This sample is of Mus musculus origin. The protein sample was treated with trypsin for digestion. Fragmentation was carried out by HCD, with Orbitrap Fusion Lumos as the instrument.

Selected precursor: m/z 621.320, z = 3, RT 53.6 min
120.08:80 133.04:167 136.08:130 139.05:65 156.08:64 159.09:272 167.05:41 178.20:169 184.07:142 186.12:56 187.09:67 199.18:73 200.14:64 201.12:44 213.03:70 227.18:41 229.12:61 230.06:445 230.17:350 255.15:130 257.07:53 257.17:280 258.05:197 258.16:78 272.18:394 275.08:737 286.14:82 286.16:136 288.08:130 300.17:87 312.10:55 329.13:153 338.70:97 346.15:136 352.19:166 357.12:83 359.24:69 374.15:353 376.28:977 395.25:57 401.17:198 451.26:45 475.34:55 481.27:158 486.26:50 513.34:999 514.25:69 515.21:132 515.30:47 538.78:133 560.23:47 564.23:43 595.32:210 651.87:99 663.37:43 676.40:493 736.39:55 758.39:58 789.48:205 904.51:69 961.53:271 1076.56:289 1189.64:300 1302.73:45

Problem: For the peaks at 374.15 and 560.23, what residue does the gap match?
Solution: A gap of 186.08 fits tryptophan (W), residue mass 186.08.

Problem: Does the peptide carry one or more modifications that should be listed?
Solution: Yes, carbamidomethylation on C1 and a TMT 6/10/11-plex tag on K13.

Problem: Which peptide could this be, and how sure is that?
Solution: C[Carbamidomethyl]NVWILDGDLYHK[TMT6plex]
Confidence: confident

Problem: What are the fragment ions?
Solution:
m/z 513.34: y2
m/z 376.28: y1
m/z 275.08: b2
m/z 676.40: y3
m/z 272.18: int(WI-CO)
m/z 374.15: b3
m/z 230.17: whole tag
m/z 1189.64: y8
m/z 1076.56: y7
m/z 257.17: y2^2
m/z 159.09: W immonium
m/z 961.53: y6
m/z 595.32: y8^2
m/z 789.48: y4
m/z 401.17: int(LDGD)
m/z 258.05: b2-NH3
m/z 133.04: a1
m/z 481.27: y6^2
m/z 286.16: int(VW)
m/z 346.15: a3
m/z 538.78: y7^2
m/z 136.08: Y immonium
m/z 288.08: int(DGD)
m/z 651.87: y9^2
m/z 338.70: y3^2
m/z 300.17: int(WI)
m/z 357.12: b3-NH3
m/z 286.14: int(LDG)
m/z 258.16: int(VW-CO)
m/z 199.18: int(IL-CO)
m/z 904.51: y5
m/z 229.12: int(LD)
m/z 395.25: y4^2
m/z 736.39: y10-NH3^2
m/z 257.07: b2-H2O
m/z 560.23: b4
m/z 1302.73: y9
m/z 201.12: int(LD-CO)
m/z 227.18: int(IL)

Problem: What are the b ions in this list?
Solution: b2, b3 and b4.

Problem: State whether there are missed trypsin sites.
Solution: No missed sites.

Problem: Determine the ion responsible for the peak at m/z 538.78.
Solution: You are looking at y7^2 at m/z 538.78, which corresponds to the last 7 residues (DGDLYHK), charge 2+.